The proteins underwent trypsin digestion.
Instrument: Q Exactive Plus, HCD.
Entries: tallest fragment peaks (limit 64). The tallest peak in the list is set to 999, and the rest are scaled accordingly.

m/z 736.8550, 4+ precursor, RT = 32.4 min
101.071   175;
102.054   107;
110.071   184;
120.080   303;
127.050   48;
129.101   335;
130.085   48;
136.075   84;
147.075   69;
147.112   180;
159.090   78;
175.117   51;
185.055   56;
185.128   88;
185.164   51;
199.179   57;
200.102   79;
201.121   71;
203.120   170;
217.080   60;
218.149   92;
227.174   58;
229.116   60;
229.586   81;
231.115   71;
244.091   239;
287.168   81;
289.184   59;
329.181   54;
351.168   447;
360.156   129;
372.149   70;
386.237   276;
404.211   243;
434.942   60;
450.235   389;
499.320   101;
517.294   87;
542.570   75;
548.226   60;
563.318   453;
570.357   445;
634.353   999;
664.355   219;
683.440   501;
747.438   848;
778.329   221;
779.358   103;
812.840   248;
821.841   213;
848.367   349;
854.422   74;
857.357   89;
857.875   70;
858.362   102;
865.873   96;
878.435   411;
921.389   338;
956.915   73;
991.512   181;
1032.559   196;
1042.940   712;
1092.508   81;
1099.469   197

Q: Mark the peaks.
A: 147.112 -> y1, 351.168 -> y3, 450.235 -> y4, 563.318 -> y5, 634.353 -> y6, 747.438 -> y7, 1032.559 -> y10, 231.115 -> b2, 360.156 -> b3, 778.329 -> b13^2+, 821.841 -> b14^2+, 548.226 -> b14^3+, 857.357 -> b15^2+, 921.389 -> b16^2+, 956.915 -> b17^2+, 1042.940 -> b19^2+, 1099.469 -> b20^2+, 129.101 -> y1-H2O, 130.085 -> y1-NH3, 287.168 -> y3-CH4SO, 386.237 -> y4-CH4SO, 499.320 -> y5-CH4SO, 570.357 -> y6-CH4SO, 683.440 -> y7-CH4SO, 812.840 -> b14-H2O^2+, 848.367 -> b15-H2O^2+, 203.120 -> a2, 185.128 -> internal IA, 199.179 -> internal II-CO, 200.102 -> internal AQ, 201.121 -> internal VE-CO, 217.080 -> internal ES, 227.174 -> internal II, 229.116 -> internal VE, 244.091 -> internal NE, 372.149 -> internal QAGD, 101.071 -> immonium Q, 102.054 -> immonium E, 110.071 -> immonium H

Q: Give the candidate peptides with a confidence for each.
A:
  MVEMHANDRNEVESAQAGDIIAIVGM(ox)K (99%)

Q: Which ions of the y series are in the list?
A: y1, y3, y4, y5, y6, y7 and y10.

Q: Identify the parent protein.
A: Elongation factor G (fusA_1, A0A0H5T8P4), residues 353 to 379; it is shared, with other genes numbering 1.